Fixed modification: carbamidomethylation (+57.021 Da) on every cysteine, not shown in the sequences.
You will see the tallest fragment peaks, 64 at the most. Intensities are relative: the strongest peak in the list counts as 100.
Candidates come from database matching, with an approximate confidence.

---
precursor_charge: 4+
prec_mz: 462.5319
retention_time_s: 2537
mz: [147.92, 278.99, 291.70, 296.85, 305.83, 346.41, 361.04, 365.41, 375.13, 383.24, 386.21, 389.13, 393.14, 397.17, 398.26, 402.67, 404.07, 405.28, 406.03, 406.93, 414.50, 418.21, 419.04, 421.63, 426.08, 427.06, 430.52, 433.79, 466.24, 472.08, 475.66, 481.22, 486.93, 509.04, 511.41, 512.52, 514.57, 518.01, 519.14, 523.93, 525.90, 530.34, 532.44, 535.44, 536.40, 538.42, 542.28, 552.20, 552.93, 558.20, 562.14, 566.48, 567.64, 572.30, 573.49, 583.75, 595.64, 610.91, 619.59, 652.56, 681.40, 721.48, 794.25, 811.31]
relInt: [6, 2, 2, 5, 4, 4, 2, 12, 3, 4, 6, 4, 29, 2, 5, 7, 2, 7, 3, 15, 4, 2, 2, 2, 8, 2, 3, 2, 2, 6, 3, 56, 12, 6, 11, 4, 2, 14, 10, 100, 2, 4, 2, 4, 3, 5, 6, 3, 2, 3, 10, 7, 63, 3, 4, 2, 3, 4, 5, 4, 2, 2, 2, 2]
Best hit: RILKVAKVKPAVHQME - almost certain, 99%
Modified residues: none; Protein match: Uncharacterized oxidoreductase C26F1.07 (SPAC26F1.07, Q10494); Position in protein: 176-191; Order not shown by the fragments: R1-L3, V5-A6, K7-K9, P10-H13
Annotated peaks:
147.92	y1
278.99	y2
406.93	y3
811.31	y7
383.24	b3
511.41	b4
681.40	b6
481.22	b13+++
523.93	b14+++
567.64	b10++ or b15+++
512.52	b4 isotope

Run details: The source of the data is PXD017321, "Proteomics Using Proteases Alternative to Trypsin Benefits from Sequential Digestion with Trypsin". Biological source: Schizosaccharomyces pombe OY26. The sample: strain: oy26; material: whole cell lysate; extract: in-gel digest with GluC. Peptides were generated by digestion with Glu-C. How were the spectra acquired? On LTQ Orbitrap Elite, using CID. Fragment masses are of low resolution, good to about 0.5 m/z.